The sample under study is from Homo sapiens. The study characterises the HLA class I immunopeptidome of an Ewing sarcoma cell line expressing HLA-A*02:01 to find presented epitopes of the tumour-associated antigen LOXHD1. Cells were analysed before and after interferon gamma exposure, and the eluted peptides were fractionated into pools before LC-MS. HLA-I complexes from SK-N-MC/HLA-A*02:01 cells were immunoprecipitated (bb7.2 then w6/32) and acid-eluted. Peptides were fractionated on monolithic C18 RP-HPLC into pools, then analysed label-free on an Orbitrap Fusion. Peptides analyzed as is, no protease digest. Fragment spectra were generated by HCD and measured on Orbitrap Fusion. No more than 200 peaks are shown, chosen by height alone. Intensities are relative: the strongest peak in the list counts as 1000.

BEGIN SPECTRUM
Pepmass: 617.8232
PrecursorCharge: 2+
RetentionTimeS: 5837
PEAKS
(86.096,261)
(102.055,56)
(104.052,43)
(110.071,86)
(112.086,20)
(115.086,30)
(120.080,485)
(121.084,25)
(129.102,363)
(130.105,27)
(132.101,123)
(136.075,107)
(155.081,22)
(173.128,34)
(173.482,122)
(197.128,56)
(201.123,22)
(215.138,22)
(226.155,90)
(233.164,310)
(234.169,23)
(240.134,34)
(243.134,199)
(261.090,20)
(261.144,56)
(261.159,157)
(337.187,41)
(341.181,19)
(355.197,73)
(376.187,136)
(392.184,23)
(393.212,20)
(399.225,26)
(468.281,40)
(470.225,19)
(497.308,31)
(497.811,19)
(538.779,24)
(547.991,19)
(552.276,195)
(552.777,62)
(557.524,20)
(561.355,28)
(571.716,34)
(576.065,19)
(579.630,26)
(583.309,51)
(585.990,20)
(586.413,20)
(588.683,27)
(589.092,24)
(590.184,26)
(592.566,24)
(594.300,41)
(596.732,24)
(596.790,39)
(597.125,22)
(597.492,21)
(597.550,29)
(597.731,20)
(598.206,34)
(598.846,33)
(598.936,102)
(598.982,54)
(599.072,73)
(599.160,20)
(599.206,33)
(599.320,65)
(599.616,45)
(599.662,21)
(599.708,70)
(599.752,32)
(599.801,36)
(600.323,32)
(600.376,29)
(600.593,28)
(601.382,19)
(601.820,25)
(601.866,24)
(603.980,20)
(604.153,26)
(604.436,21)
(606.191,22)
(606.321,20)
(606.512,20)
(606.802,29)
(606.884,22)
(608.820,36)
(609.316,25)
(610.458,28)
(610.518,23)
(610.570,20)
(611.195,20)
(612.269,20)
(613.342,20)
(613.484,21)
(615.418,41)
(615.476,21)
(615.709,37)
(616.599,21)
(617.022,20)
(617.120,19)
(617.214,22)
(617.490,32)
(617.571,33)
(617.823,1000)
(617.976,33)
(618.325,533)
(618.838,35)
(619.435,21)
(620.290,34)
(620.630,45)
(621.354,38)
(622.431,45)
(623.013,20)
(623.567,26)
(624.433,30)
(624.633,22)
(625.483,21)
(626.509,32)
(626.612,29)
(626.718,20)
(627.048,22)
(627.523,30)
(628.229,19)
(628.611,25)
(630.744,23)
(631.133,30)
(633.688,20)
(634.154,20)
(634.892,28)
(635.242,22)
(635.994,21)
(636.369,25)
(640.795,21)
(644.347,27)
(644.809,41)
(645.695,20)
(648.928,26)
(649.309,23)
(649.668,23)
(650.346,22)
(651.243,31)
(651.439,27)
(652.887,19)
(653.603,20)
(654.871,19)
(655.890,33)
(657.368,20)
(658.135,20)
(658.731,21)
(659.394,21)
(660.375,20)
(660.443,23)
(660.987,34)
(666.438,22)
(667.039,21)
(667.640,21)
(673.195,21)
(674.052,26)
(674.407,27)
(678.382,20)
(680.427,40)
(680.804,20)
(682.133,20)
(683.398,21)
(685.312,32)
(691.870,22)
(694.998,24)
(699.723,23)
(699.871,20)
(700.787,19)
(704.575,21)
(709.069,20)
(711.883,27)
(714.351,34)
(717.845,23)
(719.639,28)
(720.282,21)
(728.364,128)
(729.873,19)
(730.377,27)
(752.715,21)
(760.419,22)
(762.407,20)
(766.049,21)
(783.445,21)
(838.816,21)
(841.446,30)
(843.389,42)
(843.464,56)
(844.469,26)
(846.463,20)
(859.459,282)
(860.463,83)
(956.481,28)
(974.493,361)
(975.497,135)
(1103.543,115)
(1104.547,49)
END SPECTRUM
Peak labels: 132.101 y_1 +L | 261.144 y_2 +E | 392.184 y_3 +M | 762.407 y_6 +KEL | 859.459 y_7 +P | 261.159 b_2 +FL | 376.187 b_3 +D | 730.377 b_6 +PKE | 843.464 b_7 +L | 974.493 b_8 +M | 1103.543 b_9 +E | 552.276 b_9^2 | 243.134 y_2-18 | 841.446 y_7-18 | 956.481 b_8-18 | 233.164 a_2 | 608.820 prec-18^2 | 617.823 prec^2 | 226.155 internal-PK | 261.090 internal-ME | 337.187 internal-PKE-18 | 341.181 internal-DPK | 355.197 internal-PKE | 468.281 internal-PKEL | 470.225 internal-DPKE | 599.320 internal-PKELM | 728.364 internal-PKELME | 86.096 immonium L/I | 102.055 immonium E | 104.052 immonium M | 120.080 immonium F | 121.084 immonium F isotope | 234.169 a_2 isotope | 552.777 b_9^2 isotope | 609.316 prec-18^2 isotope | 618.325 prec^2 isotope | 844.469 b_7 isotope | 860.463 y_7 isotope | 975.497 b_8 isotope | 1104.547 b_9 isotope
Shortlist:
#1 FLDPKELMEL [0.99]
Mods: none; Chemical formula: C57H91N11O17S; Calculated monoisotopic mass: 1233.6315 Da; Error: +0.3 ppm; Intensity explained: 53%; Backbone bonds with an ion: 7 of 9; From protein: Lymphoid-specific helicase (HELLS, Q9NRZ9); Protein positions: 765-774; Organism: Homo sapiens; Measured neutral mass: 1233.632 Da; Residues the ladder does not order: F1-L2, K5-E6